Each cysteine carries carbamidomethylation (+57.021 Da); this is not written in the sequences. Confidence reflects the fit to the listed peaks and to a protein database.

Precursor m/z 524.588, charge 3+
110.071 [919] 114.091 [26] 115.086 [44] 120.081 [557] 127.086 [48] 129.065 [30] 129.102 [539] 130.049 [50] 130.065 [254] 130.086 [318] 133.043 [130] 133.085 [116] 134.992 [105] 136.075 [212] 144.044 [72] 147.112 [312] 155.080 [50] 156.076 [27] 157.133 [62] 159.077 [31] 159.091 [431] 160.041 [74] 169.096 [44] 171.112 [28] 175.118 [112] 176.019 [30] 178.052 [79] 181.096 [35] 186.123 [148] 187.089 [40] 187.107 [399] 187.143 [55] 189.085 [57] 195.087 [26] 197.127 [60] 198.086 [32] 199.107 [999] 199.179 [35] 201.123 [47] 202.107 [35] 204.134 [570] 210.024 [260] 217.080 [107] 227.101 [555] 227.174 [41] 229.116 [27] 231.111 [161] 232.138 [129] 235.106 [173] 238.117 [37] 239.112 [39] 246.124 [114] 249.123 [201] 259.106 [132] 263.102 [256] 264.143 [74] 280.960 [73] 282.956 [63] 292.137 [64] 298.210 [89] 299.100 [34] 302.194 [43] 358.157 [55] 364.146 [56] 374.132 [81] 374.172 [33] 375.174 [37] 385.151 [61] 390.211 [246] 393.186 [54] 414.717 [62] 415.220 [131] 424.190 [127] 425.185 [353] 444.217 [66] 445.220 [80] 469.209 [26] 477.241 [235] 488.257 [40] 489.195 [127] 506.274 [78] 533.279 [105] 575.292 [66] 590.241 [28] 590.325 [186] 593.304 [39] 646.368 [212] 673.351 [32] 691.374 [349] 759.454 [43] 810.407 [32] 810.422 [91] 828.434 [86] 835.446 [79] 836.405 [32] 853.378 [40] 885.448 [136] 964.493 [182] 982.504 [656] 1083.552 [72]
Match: PEFDTPGHTLSWGK, probability 99%
Calculated mass: 1570.7416 Da
Intensity explained: 65%
Protein match: Beta-hexosaminidase subunit beta (HEXB, P07686)
Observed mass: 1570.742 Da
Termini: one end was not made by the enzyme
Stretches of unproven order: P1-E2
Fragment matches:
| m/z | ion |
|---|---|
| 110.07 | imm H |
| 120.08 | imm F |
| 127.09 | int. PG-CO |
| 129.10 | y1-H2O |
| 130.09 | y1-NH3 |
| 147.11 | y1 |
| 155.08 | int. PG |
| 159.09 | imm W |
| 186.12 | y2-H2O |
| 187.11 | y2-NH3 |
| 189.09 | int. DT-CO |
| 195.09 | int. GH |
| 199.11 | a2 |
| 201.12 | int. LS |
| 204.13 | y2 |
| 217.08 | int. DT |
| 227.10 | b2 |
| 235.11 | int. FD-CO |
| 239.11 | int. HT |
| 263.10 | int. FD |
| 292.14 | int. PGH |
| 364.15 | int. FDT |
| 374.17 | b3 |
| 390.21 | y3 |
| 393.19 | int. TPGH |
| 414.72 | y7++ |
| 477.24 | y4 |
| 489.20 | b4 |
| 533.28 | y10-H2O++ |
| 590.24 | b5 |
| 590.33 | y5 |
| 593.30 | int. PGHTLS |
| 691.37 | y6 |
| 810.42 | y7-H2O |
| 828.43 | y7 |
| 885.45 | y8 |
| 964.49 | y9-H2O |
| 982.50 | y9 |
| 1083.55 | y10 |

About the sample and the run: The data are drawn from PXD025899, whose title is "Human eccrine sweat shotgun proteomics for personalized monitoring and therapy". Origin (species): Homo sapiens. Recorded for this sample: material: eccrine sweat; clinical group: healthy. The digest was prepared with trypsin. The mass spectrometer was Q Exactive Plus. Fragments with a clear isotope pattern were recalculated as singly charged ions.